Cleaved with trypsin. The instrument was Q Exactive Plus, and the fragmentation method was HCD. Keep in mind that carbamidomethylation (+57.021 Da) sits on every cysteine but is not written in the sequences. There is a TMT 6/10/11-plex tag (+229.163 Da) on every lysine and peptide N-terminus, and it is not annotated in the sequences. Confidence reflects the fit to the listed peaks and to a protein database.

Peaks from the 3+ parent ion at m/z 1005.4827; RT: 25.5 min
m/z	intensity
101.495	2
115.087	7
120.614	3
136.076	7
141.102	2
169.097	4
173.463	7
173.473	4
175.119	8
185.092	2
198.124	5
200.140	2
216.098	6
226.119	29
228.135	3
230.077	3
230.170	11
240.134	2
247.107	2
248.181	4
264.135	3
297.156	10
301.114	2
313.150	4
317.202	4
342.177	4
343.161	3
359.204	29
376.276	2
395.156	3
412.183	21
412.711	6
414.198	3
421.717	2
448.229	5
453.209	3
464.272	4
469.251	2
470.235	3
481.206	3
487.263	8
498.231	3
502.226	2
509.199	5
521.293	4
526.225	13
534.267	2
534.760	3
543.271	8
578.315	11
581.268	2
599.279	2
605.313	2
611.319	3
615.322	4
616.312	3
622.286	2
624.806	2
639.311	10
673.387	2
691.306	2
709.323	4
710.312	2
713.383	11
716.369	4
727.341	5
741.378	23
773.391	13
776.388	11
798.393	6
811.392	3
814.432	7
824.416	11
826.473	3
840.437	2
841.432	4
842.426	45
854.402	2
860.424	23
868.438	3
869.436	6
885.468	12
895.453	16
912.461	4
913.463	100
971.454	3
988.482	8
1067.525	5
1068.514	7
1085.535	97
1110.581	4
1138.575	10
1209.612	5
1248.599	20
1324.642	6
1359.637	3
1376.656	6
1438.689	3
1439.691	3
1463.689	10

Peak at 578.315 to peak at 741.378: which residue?
The difference is 163.063, which corresponds to tyrosine (Y), residue mass 163.063.

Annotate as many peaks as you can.
y1 +R 175.119; y3 +PS 359.204; y4 +Q 487.263; y5 +Q 615.322; y6 +T 716.369; y7 +G 773.391; y8 +S 860.424; y9 +Q 988.482; y10 +P 1085.535; y10++ 543.271; y11 +Y 1248.599; y11++ 624.806; y12 +Q 1376.656; y13 +S 1463.689; b1 +S 317.202; b2 +F 464.272; b3 +G 521.293; b4 +G 578.315; b5 +Y 741.378; b6 +T 842.426; b7 +A 913.463; b9 +PQ 1138.575; b10 +A 1209.612; b11 +D 1324.642; b12 +N 1438.689; y3-NH3 342.177; y4-H2O 469.251; y4-NH3 470.235; y9-NH3 971.454; y10-H2O 1067.525; y10-NH3 1068.514; y10-H2O++ 534.267; y10-NH3++ 534.760; y12-NH3 1359.637; b6-H2O 824.416; b7-H2O 895.453; a5 713.383; a6 814.432; a7 885.468; a9 1110.581; internal AP-CO 141.102; internal AP 169.097; internal PS 185.092; internal PQ-CO 198.124; internal NL-CO 200.140; internal SQ 216.098; internal PQ 226.119; internal NL 228.135; internal DN 230.077; internal APQ 297.156; internal ADN 301.114; internal PQS 313.150; internal DNL 343.161; internal PQAD 412.183; internal ADNL 414.198; internal PQADN 526.225; internal PQSGTQ 599.279; internal PQADNL 639.311; immonium Y 136.076; intact tag 230.170; b12 iso1 1439.691

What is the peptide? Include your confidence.
- SFGGYTAPQADNLSQYPQSGTQQPSR: very high

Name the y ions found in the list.
y1, y3, y4, y5, y6, y7, y8, y9, y10, y11, y12 and y13.

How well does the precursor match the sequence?
The mass error is -3.5 ppm, as the calculated m/z is 1005.4862.

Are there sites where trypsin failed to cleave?
None were missed.

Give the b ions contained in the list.
b1, b2, b3, b4, b5, b6, b7, b9, b10, b11 and b12.